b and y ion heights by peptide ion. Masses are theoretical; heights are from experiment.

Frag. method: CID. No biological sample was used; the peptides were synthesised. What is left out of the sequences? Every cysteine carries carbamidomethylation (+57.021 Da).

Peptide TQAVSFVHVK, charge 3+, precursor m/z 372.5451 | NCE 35
123.59 1 y2²⁺
147.11 20 y1
192.12 11 y3²⁺
230.11 333 b2
241.66 26 y4²⁺
246.18 44 y2
301.15 59 b3
315.19 47 y5²⁺
358.71 168 y6²⁺
383.24 87 y3
400.22 25 b4
408.24 160 y7²⁺
435.73 27 b8²⁺
443.76 999 y8²⁺
482.31 96 y4
485.26 23 b9²⁺
487.25 21 b5
507.79 96 y9²⁺
629.38 47 y5
634.32 23 b6
716.41 237 y6
733.39 1 b7
815.48 3 y7
870.45 1 b8

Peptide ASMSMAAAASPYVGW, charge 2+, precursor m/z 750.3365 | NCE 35
262.12 35 y2
290.12 1 b3
361.19 23 y3
377.15 6 b4
508.19 18 b5
524.25 11 y4
579.23 37 b6
621.30 236 y5
650.26 182 b7
708.34 999 y6
721.30 189 b8
779.37 241 y7
792.34 689 b9
850.41 440 y8
879.37 158 b10
921.45 93 y9
976.42 5 b11
992.48 49 y10
1123.52 17 y11
1139.49 34 b12
1210.56 13 y12
1238.55 112 b13
1295.58 92 b14
1341.60 2 y13

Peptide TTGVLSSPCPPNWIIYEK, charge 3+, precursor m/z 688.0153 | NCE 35
203.10 17 b2
220.11 10 y3²⁺
260.12 11 b3
276.16 14 y2
333.20 2 y5²⁺
359.19 47 b4
426.24 33 y6²⁺
439.22 77 y3
472.28 122 b5
483.26 27 y7²⁺
552.30 66 y4
559.31 31 b6
580.31 999 y9²⁺
646.34 29 b7
660.33 263 y10²⁺
665.39 139 y5
708.85 89 y11²⁺
743.39 141 b8
752.37 36 y12²⁺
795.88 38 y13²⁺
851.47 73 y6
852.43 140 y14²⁺
903.42 81 b9
930.47 318 y16²⁺
965.51 13 y7
981.00 15 y17²⁺
1000.48 5 b10
1062.56 96 y8
1097.53 3 b11
1159.61 250 y9
1211.57 12 b12
1319.65 8 y10
1416.70 3 y11
1703.85 1 y14

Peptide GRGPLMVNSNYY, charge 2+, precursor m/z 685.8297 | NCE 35
214.13 12 b2
271.15 5 b3
306.67 1 b6²⁺
345.14 126 y2
356.20 2 b7²⁺
368.20 4 b4
413.22 4 b8²⁺
456.74 7 b9²⁺
459.19 18 y3
481.29 108 b5
513.76 52 b10²⁺
546.22 69 y4
595.29 999 b11²⁺
612.33 196 b6
657.32 7 y11²⁺
660.26 117 y5
711.40 354 b7
759.33 71 y6
825.44 136 b8
890.37 41 y7
912.47 63 b9
1003.46 1 y8
1026.51 170 b10
1100.51 3 y9
1157.53 18 y10
1189.58 27 b11

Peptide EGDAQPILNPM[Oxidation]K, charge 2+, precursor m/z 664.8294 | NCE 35
187.07 1 b2
294.15 5 y2
302.10 13 b3
366.21 1 y6²⁺
373.14 28 b4
391.20 127 y3
414.74 6 y7²⁺
478.77 11 y8²⁺
501.19 177 b5
505.24 227 y4
514.28 5 y9²⁺
571.80 10 y10²⁺
598.25 5 b6
600.31 7 y11²⁺
618.33 99 y5
711.33 24 b7
731.41 21 y6
824.41 81 b8
828.46 999 y7
938.46 49 b9
956.52 59 y8
1027.56 20 y9
1035.51 1 b10
1142.59 1 y10
1182.55 9 b11
1199.61 1 y11

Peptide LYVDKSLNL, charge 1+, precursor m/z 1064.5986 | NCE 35
359.23 3 y3
376.22 73 b3
446.26 13 y4
491.25 200 b4
574.36 262 y5
619.34 370 b5
689.38 362 y6
706.38 581 b6
788.45 289 y7
819.46 999 b7
933.50 931 b8
951.51 128 y8

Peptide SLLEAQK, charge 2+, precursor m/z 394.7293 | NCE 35
147.11 17 y1
201.12 311 b2
238.13 1 y4²⁺
275.17 6 y2
294.67 31 y5²⁺
314.21 52 b3
346.21 29 y3
351.21 22 y6²⁺
443.25 19 b4
475.25 142 y4
514.29 8 b5
588.34 999 y5
642.35 24 b6
701.42 4 y6

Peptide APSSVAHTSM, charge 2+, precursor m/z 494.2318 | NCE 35
150.06 48 y1
169.10 110 b2
237.09 100 y2
256.13 63 b3
323.15 17 y6²⁺
338.14 61 y3
343.16 31 b4
366.67 5 y7²⁺
376.19 54 b8²⁺
410.19 310 y8²⁺
419.71 217 b9²⁺
442.23 132 b5
458.71 999 y9²⁺
475.20 112 y4
513.27 34 b6
546.23 311 y5
645.30 132 y6
650.33 130 b7
732.33 135 y7
751.37 95 b8
819.37 414 y8
838.41 141 b9
916.42 16 y9

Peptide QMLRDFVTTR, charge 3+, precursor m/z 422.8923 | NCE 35
175.12 46 y1
189.11 46 y3²⁺
238.65 91 y4²⁺
260.11 25 b2
265.15 47 b4²⁺
276.17 90 y2
312.18 13 y5²⁺
322.66 21 b5²⁺
369.69 8 y6²⁺
377.21 999 y3
396.20 46 b6²⁺
445.73 42 b7²⁺
447.74 113 y7²⁺
476.28 421 y4
496.26 15 b8²⁺
504.29 389 y8²⁺
529.29 39 b4
546.78 12 b9²⁺
569.81 91 y9²⁺
623.35 151 y5
644.32 16 b5
738.38 14 y6
791.39 11 b6
890.46 2 b7

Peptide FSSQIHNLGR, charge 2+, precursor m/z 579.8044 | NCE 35
175.12 17 y1
232.14 76 y2
235.11 65 b2
298.67 32 y5²⁺
322.14 13 b3
345.22 122 y3
355.21 42 y6²⁺
419.24 54 y7²⁺
450.20 134 b4
459.27 458 y4
462.75 513 y8²⁺
506.27 378 y9²⁺
563.28 241 b5
596.33 999 y5
700.34 222 b6
709.41 378 y6
814.38 68 b7
837.47 106 y7
924.50 112 y8
927.47 86 b8
984.49 36 b9
1011.53 13 y9